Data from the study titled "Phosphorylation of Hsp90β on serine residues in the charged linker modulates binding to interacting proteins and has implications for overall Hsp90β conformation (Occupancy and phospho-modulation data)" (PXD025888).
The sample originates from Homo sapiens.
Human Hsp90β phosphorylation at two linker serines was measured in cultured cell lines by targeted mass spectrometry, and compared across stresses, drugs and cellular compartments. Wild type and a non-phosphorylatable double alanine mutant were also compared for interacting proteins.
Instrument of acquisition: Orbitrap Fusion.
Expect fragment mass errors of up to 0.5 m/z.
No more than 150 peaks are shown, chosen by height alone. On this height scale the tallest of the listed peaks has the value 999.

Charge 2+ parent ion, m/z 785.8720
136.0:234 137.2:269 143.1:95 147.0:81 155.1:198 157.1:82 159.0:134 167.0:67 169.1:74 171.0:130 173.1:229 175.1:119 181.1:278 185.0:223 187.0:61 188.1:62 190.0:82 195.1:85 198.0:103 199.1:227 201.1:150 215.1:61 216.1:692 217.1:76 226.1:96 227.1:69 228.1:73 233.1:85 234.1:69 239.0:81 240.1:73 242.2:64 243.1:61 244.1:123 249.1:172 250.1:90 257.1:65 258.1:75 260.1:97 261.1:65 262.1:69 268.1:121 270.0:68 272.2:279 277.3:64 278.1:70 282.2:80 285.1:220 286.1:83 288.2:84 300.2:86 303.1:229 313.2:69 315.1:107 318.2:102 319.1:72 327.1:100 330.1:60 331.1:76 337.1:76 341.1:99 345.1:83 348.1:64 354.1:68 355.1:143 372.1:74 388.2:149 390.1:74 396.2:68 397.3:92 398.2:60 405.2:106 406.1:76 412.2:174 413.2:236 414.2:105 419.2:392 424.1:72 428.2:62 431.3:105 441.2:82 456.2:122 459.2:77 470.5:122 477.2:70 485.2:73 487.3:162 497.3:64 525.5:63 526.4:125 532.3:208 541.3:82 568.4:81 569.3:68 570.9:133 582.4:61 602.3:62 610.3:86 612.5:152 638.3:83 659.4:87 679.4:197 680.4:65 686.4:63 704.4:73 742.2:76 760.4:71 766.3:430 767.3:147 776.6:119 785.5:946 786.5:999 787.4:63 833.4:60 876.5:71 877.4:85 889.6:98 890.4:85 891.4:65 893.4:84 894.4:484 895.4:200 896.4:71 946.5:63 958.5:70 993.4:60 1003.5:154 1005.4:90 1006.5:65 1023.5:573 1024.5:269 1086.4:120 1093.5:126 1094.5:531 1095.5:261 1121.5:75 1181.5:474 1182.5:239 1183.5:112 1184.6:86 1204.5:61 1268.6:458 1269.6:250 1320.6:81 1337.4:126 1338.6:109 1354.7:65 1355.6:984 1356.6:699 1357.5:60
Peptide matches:
- SQSSSAEQSFLFSR[+10.0083] - 99%
Modifications: a heavy SILAC label on R14
Molecular formula: C60[13C]6H101N15[15N]4O25
Calculated mass: 1569.7299 Da
Precursor mass error: -0.3 ppm
Share of listed intensity explained: 42%
Bond coverage: 12 of 13
Precursor neutral mass: 1569.729 Da
Order not fixed by the main ion series: S1-Q2
Peak identities: y_1 at 185.0; y_2 at 272.2; y_3 at 419.2; y_4 at 532.3; y_5 at 679.4; y_6 at 766.3; y_7 at 894.4; y_8 at 1023.5; y_9 at 1094.5; y_10 at 1181.5; y_11 at 1268.6; y_12 at 1355.6; b_2 at 216.1; b_3 at 303.1; b_4 at 390.1; b_5 at 477.2; y_1-H2O at 167.0; y_7-NH3 at 877.4; y_8-H2O at 1005.4; b_2-H2O at 198.0; b_2-NH3 at 199.1; b_3-H2O at 285.1; b_4-H2O at 372.1; b_5-H2O at 459.2; a_2 at 188.1; y_5 isotope at 680.4; y_6 isotope at 767.3; y_7 isotope at 895.4; y_8 isotope at 1024.5; y_9 isotope at 1095.5; y_10 isotope at 1182.5; y_11 isotope at 1269.6; y_12 isotope at 1356.6